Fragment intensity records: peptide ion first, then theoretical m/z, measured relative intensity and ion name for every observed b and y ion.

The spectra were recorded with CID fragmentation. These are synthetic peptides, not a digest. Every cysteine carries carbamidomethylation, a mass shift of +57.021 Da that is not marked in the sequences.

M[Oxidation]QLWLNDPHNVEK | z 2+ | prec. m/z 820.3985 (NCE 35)
peak 276.101 14 (b2),
peak 276.155 14 (y2),
peak 362.193 1 (y6 2+),
peak 375.224 4 (y3),
peak 389.185 29 (b3),
peak 419.706 1 (y7 2+),
peak 489.267 7 (y4),
peak 533.270 2 (y9 2+),
peak 575.265 18 (b4),
peak 576.269 3 (b9 2+),
peak 626.309 4 (y10 2+),
peak 626.326 4 (y5),
peak 633.290 2 (b10 2+),
peak 682.824 5 (b11 2+),
peak 682.852 5 (y11 2+),
peak 688.349 15 (b5),
peak 723.378 100 (y6),
peak 747.346 12 (b12 2+),
peak 802.392 48 (b6),
peak 838.405 11 (y7),
peak 917.419 49 (b7),
peak 952.448 32 (y8),
peak 1014.471 1 (b8),
peak 1065.532 39 (y9),
peak 1151.530 7 (b9),
peak 1251.612 46 (y10),
peak 1265.573 8 (b10),
peak 1364.642 34 (b11),
peak 1364.696 34 (y11),
peak 1492.754 2 (y12),
peak 1493.684 8 (b12)

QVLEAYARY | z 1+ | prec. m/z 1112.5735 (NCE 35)
peak 338.182 1 (y2),
peak 341.218 2 (b3),
peak 409.219 3 (y3),
peak 470.261 2 (b4),
peak 541.298 5 (b5),
peak 572.283 4 (y4),
peak 643.320 100 (y5),
peak 704.361 5 (b6),
peak 772.362 4 (y6),
peak 775.398 6 (b7),
peak 885.446 8 (y7),
peak 931.500 72 (b8),
peak 984.515 5 (y8)

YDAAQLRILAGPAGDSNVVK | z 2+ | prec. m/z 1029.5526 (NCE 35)
peak 345.250 1 (y3),
peak 350.135 1 (b3),
peak 421.172 1 (b4),
peak 459.293 1 (y4),
peak 472.246 1 (y10 2+),
peak 546.325 20 (y5),
peak 549.230 1 (b5),
peak 558.314 1 (b10 2+),
peak 564.306 1 (y12 2+),
peak 586.825 1 (b11 2+),
peak 635.351 1 (b12 2+),
peak 661.352 2 (y6),
peak 662.314 1 (b6),
peak 699.380 2 (b14 2+),
peak 718.373 5 (y7),
peak 755.441 1 (y15 2+),
peak 756.894 1 (b15 2+),
peak 789.410 1 (y8),
peak 800.410 2 (b16 2+),
peak 818.416 7 (b7),
peak 819.470 5 (y16 2+),
peak 854.989 1 (y17 2+),
peak 857.431 3 (b17 2+),
peak 886.463 6 (y9),
peak 890.507 100 (y18 2+),
peak 906.966 10 (b18 2+),
peak 931.500 7 (b8),
peak 943.484 19 (y10),
peak 948.021 2 (y19 2+),
peak 956.500 4 (b19 2+),
peak 1014.521 11 (y11),
peak 1044.584 15 (b9),
peak 1115.621 30 (b10),
peak 1127.605 5 (y12),
peak 1172.642 9 (b11),
peak 1240.690 3 (y13),
peak 1269.695 1 (b12),
peak 1340.732 8 (b13),
peak 1396.791 2 (y14),
peak 1397.754 4 (b14),
peak 1509.875 1 (y15),
peak 1512.781 24 (b15),
peak 1599.812 1 (b16),
peak 1637.933 1 (y16),
peak 1713.855 2 (b17),
peak 1812.924 4 (b18),
peak 1895.035 1 (y19),
peak 1911.992 2 (b19)

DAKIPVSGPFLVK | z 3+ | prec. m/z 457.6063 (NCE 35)
peak 147.113 4 (y1),
peak 158.087 1 (b3 2+),
peak 180.136 1 (y3 2+),
peak 187.071 3 (b2),
peak 246.181 5 (y2),
peak 263.155 23 (b5 2+),
peak 302.197 19 (y5 2+),
peak 312.689 38 (b6 2+),
peak 315.166 5 (b3),
peak 330.708 27 (y6 2+),
peak 356.205 17 (b7 2+),
peak 359.265 2 (y3),
peak 374.224 80 (y7 2+),
peak 384.716 10 (b8 2+),
peak 423.758 1 (y8 2+),
peak 428.250 12 (b4),
peak 433.243 3 (b9 2+),
peak 472.284 4 (y9 2+),
peak 506.334 2 (y4),
peak 506.777 2 (b10 2+),
peak 525.303 55 (b5),
peak 563.319 7 (b11 2+),
peak 592.874 32 (y11 2+),
peak 603.386 34 (y5),
peak 612.853 8 (b12 2+),
peak 624.372 32 (b6),
peak 628.392 2 (y12 2+),
peak 660.408 19 (y6),
peak 711.404 9 (b7),
peak 747.440 100 (y7),
peak 768.425 6 (b8),
peak 846.508 1 (y8)

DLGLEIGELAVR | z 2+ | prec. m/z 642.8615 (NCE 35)
peak 229.118 13 (b2),
peak 274.187 25 (y2),
peak 286.140 34 (b3),
peak 322.690 1 (y6 2+),
peak 345.224 28 (y3),
peak 379.232 1 (y7 2+),
peak 399.224 29 (b4),
peak 443.753 1 (y8 2+),
peak 458.309 48 (y4),
peak 500.295 9 (y9 2+),
peak 528.266 74 (b5),
peak 585.348 3 (y11 2+),
peak 587.351 22 (y5),
peak 644.373 1 (y6),
peak 698.372 16 (b7),
peak 757.457 83 (y7),
peak 827.415 17 (b8),
peak 886.499 100 (y8),
peak 940.499 25 (b9),
peak 999.583 7 (y9),
peak 1011.536 33 (b10),
peak 1056.605 28 (y10),
peak 1110.604 20 (b11)

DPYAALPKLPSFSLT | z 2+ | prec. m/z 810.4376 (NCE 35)
peak 233.150 1 (y2),
peak 320.182 1 (y3),
peak 376.150 3 (b3),
peak 428.732 1 (b8 2+),
peak 446.761 1 (y8 2+),
peak 447.187 7 (b4),
peak 467.250 1 (y4),
peak 485.274 1 (b9 2+),
peak 495.287 1 (y9 2+),
peak 518.225 22 (b5),
peak 554.282 1 (y5),
peak 587.348 1 (y11 2+),
peak 622.866 1 (y12 2+),
peak 631.309 82 (b6),
peak 650.850 3 (b12 2+),
peak 651.335 24 (y6),
peak 694.366 12 (b13 2+),
peak 704.398 1 (y13 2+),
peak 728.361 5 (b7),
peak 750.909 20 (b14 2+),
peak 752.924 2 (y14 2+),
peak 764.419 2 (y7),
peak 856.456 1 (b8),
peak 892.514 2 (y8),
peak 969.540 28 (b9),
peak 989.567 100 (y9),
peak 1066.593 1 (b10),
peak 1102.651 15 (y10),
peak 1153.625 3 (b11),
peak 1173.688 10 (y11),
peak 1244.725 3 (y12),
peak 1300.694 7 (b12),
peak 1387.726 4 (b13),
peak 1407.788 1 (y13),
peak 1500.810 1 (b14)

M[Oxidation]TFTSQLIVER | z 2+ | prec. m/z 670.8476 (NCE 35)
peak 249.090 34 (b2),
peak 304.162 35 (y2),
peak 315.203 2 (y5 2+),
peak 379.232 2 (y6 2+),
peak 396.159 16 (b3),
peak 403.230 100 (y3),
peak 473.272 6 (y8 2+),
peak 497.206 32 (b4),
peak 516.314 48 (y4),
peak 584.238 14 (b5),
peak 597.330 16 (y10 2+),
peak 629.398 48 (y5),
peak 712.297 5 (b6),
peak 757.457 28 (y6),
peak 825.381 10 (b7),
peak 844.489 73 (y7),
peak 938.465 22 (b8),
peak 945.536 82 (y8),
peak 1037.534 15 (b9),
peak 1092.605 35 (y9),
peak 1166.576 11 (b10),
peak 1193.652 3 (y10)

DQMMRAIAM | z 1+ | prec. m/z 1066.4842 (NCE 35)
peak 375.133 2 (b3),
peak 405.217 1 (y4),
peak 506.174 1 (b4),
peak 561.318 2 (y5),
peak 662.275 7 (b5),
peak 692.358 2 (y6),
peak 733.312 3 (b6),
peak 823.399 2 (y7),
peak 846.396 3 (b7),
peak 917.433 11 (b8),
peak 951.457 100 (y8)

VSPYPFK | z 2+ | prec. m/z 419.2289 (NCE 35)
peak 147.113 1 (y1),
peak 187.108 36 (b2),
peak 284.160 1 (b3),
peak 294.181 1 (y2),
peak 326.179 100 (y5 2+),
peak 369.695 2 (y6 2+),
peak 391.234 2 (y3),
peak 447.224 1 (b4),
peak 544.277 1 (b5),
peak 554.297 1 (y4),
peak 651.350 97 (y5),
peak 691.345 1 (b6),
peak 738.382 3 (y6)